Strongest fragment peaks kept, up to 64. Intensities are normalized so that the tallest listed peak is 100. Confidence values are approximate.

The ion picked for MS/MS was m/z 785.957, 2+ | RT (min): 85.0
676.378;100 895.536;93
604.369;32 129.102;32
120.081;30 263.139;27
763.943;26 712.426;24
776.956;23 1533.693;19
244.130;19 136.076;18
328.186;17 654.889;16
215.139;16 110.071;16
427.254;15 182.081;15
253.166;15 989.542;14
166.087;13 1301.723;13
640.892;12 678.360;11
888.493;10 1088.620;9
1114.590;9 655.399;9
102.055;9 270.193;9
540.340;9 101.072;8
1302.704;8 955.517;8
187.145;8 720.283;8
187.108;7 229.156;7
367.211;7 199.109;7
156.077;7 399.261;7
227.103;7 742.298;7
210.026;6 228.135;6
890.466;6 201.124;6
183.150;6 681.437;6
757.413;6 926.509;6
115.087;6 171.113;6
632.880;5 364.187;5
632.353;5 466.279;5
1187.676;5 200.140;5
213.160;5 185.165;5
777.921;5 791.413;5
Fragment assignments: 120.081 is immonium F, 166.087 is y(1), 171.113 is internal-TP-CO, 199.109 is internal-TP, 253.166 is b(2)-NH3, 263.139 is y(2), 270.193 is b(2), 364.187 is y(3), 367.211 is b(3)-NH3, 466.279 is b(4)-NH3, 604.369 is b(11)^2+, 654.889 is b(12)^2+, 676.378 is y(6), 681.437 is b(6), 776.956 is parent-H2O^2+, 791.413 is y(7), 890.466 is y(8), 895.536 is b(8), 989.542 is y(9), 1088.620 is y(10), 1187.676 is y(11), 1301.723 is y(12)
Proposed peptide: IRNVVVVDGVRTPF
Est. probability: 0.99
Chemical formula: C71H119N21O19
Monoisotopic mass: 1569.8991 Da
From protein: Trifunctional enzyme subunit beta, mitochondrial (HADHB, P55084)
Observed mass: 1569.899 Da
Cleavage: one end was not made by the enzyme

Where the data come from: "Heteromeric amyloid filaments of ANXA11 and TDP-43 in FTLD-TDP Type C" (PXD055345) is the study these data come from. In terms of species, the sample is from Homo sapiens. Sample conditions: material: prefrontal cortex, sarkosyl-insoluble filament extract; clinical group: FTLD-TDP type C; extract: sarkosyl-insoluble, chymotrypsin digest; fraction: 3. Enzyme used for proteolysis: chymotrypsin. Instrument: Q Exactive Plus; fragmentation: HCD.